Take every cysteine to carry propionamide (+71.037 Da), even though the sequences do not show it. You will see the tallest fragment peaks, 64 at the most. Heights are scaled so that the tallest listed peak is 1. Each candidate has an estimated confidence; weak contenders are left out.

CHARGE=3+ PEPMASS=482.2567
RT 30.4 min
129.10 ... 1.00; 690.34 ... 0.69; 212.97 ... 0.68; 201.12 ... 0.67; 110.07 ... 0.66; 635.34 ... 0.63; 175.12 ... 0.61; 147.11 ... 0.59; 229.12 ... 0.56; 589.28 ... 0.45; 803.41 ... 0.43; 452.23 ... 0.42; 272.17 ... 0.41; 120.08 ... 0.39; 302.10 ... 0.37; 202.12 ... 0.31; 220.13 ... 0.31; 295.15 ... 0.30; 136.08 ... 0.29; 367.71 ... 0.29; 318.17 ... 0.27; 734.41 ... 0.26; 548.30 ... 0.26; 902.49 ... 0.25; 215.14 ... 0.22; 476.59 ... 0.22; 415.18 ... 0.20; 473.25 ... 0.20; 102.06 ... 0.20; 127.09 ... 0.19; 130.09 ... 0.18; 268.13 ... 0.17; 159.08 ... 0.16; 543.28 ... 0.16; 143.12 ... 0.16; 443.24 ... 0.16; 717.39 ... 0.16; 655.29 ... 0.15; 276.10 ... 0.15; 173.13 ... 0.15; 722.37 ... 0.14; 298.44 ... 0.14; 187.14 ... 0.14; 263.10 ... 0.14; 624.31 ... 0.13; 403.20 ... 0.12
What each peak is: 175.12 is y1 +R, 452.23 is y3 +YN, 589.28 is y4 +H, 295.15 is y4++, 690.34 is y5 +T, 803.41 is y6 +I, 902.49 is y7 +V, 543.28 is b5, 443.24 is y7-NH3++, 476.59 is parent-NH3+++, 302.10 is DDA internal, 415.18 is DDAL internal, 110.07 is Imm-H, 136.08 is Imm-Y
Match: KDDALVITHYNR
How sure: 0.99
Monoisotopic mass: 1443.7470 Da; Error: +0.9 ppm; Share of listed intensity explained: 35%; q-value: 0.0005

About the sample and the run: The sample analysed here came from Bos taurus. The sample: strain: German Holstein; material: kidney cortex and medulla; medium: total mixed ration, 15% crude protein. Digestion: trypsin. The mass spectrometer used for acquisition was Q Exactive HF.